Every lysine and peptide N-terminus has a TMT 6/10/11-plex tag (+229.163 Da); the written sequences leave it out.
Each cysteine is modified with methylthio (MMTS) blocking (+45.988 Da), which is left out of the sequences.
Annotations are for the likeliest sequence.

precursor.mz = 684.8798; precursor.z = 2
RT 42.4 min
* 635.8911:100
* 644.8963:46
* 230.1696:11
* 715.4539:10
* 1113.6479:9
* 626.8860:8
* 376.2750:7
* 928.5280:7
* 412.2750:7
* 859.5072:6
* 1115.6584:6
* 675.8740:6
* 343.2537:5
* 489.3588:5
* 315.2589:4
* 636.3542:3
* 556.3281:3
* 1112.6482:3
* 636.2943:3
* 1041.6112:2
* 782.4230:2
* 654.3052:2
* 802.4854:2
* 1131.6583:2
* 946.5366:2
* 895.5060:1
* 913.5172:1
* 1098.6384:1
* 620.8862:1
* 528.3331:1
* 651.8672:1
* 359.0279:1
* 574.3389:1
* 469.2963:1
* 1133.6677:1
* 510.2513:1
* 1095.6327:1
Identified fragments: 230.17 (whole tag), 315.26 (a1+), 343.25 (b1+), 376.28 (y1+), 412.28 (b2-H3PO4+), 469.30 (b3-H3PO4+), 489.36 (y2+), 510.25 (b2+), 556.33 (b4-H3PO4+), 635.89 (precursor-H3PO4++), 636.29 (b4-H2O+), 654.31 (b4+), 675.87 (precursor-H2O++), 715.45 (y4+), 782.42 (b6-H3PO4+), 802.49 (y5+), 859.51 (y6+), 895.51 (b7-H3PO4+), 928.53 (y7-H3PO4+)
Peptide call: IS[Phospho]GSPEIK [99%]
Mods: phosphorylation on S2 | Elemental formula: C52[13C]8H104N11[15N]2O20P | Precursor error: -1.2 ppm | Bonds covered: 6 of 7 | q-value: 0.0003

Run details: Biological source: Mus musculus. Sample conditions: strain: C57BL/6J; material: quadriceps muscle; extract: TiO2 phosphopeptide enrichment (acetyl-lysine flow-through); sex: female; mixed groups: young, aged, aged + Corylin, pooled reference. The proteins had been digested by trypsin. Acquired on Orbitrap Fusion Lumos.